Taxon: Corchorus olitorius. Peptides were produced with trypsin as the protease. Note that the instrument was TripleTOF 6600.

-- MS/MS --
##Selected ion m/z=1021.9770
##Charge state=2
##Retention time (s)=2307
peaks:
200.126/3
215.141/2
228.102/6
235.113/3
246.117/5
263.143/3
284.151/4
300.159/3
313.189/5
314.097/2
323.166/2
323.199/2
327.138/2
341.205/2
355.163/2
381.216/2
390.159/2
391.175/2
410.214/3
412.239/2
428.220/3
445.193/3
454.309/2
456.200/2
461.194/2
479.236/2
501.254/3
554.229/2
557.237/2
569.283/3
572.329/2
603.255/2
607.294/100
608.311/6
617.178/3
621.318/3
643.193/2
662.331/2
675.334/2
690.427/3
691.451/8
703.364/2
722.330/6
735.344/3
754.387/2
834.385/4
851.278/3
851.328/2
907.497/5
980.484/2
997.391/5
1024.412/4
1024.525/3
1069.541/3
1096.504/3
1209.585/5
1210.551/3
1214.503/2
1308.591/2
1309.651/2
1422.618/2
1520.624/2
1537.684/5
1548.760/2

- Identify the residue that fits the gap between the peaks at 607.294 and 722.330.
  Peak-to-peak difference 115.036; matches aspartate (D), residue mass 115.027.

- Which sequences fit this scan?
  SGTLFDNVLVC(cam)DDPEYAK
ID confidence: near certain

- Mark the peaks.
  607.294 [y5]; 722.330 [y6]; 228.102 [b3-H2O]; 1537.684 [y13]; 997.391 [y8]; 1209.585 [y10]; 246.117 [b3]; 834.385 [b8]; 1096.504 [y9]; 735.344 [b7]; 1422.618 [y12]; 390.159 [PEY internal]; 1520.624 [y13-NH3]; 603.255 [b6-H2O]; 1308.591 [y11]; 215.141 [TL internal]; 381.216 [y3]

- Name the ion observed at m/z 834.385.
  The peak at m/z 834.385 is b8: the first 8 residues (SGTLFDNV), charge 1+.

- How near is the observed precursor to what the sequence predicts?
  The mass error is +4.5 ppm, as the calculated m/z is 1021.9724.

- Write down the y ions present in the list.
  y3, y5, y6, y8, y9, y10, y11, y12 and y13.

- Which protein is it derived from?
  Calreticulin (COLO4_04152, A0A1R3KV64), residues 333 to 350.